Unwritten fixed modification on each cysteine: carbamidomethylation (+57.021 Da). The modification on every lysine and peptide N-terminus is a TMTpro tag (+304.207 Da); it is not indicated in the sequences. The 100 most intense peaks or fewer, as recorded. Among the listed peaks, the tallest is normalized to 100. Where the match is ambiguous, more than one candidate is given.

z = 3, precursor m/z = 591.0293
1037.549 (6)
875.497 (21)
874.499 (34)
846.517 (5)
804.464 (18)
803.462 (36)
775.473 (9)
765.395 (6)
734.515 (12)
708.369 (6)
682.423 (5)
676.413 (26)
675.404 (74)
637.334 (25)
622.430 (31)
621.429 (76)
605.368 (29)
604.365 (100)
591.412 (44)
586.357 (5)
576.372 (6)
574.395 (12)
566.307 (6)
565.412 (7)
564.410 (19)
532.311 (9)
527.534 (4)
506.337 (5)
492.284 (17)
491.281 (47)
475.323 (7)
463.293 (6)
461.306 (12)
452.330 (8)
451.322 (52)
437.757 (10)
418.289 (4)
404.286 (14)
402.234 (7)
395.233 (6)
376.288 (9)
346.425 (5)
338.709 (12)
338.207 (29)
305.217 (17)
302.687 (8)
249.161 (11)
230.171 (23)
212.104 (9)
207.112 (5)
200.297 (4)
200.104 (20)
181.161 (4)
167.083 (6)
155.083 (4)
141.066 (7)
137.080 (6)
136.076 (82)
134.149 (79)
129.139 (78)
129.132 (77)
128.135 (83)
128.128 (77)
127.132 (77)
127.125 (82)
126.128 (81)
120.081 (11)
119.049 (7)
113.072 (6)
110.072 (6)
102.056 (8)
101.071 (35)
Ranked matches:
  GEIAQAYIGLK 0.99
Theoretical neutral mass: 1770.0537 Da
Matched intensity: 80%
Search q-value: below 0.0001
Organism: Mus musculus
Measured neutral mass: 1770.066 Da
Peak assignments: y1 +K = 451.322; y2 +L = 564.410; y3 +G = 621.429; y4 +I = 734.515; b2 +GE = 491.281; b3 +I = 604.365; b4 +A = 675.404; b5 +Q = 803.462; b6 +A = 874.499; b3-H2O = 586.357; a3 = 576.372; a5 = 775.473; internal AQ = 200.104; imm(Q) = 101.071; imm(E) = 102.056; imm(Y) = 136.076; intact tag = 305.217; tag reporter = 126.128; tag reporter = 127.125; tag reporter = 127.132; tag reporter = 128.128; tag reporter = 128.135; tag reporter = 129.132; tag reporter = 129.139; tag reporter = 134.149; imm(Y) isotope = 137.080; y1 isotope = 452.330; b2 isotope = 492.284; y2 isotope = 565.412; b3 isotope = 605.368; y3 isotope = 622.430; b4 isotope = 676.413; b5 isotope = 804.464; b6 isotope = 875.497

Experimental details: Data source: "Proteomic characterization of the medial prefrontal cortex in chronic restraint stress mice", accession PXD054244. The sample material stems from Mus musculus. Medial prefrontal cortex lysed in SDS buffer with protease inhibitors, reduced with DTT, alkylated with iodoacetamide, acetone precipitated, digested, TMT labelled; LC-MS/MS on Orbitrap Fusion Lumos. Sample conditions: material: medial prefrontal cortex. Proteolysis: trypsin. Mass spectrometer: Orbitrap Fusion Lumos.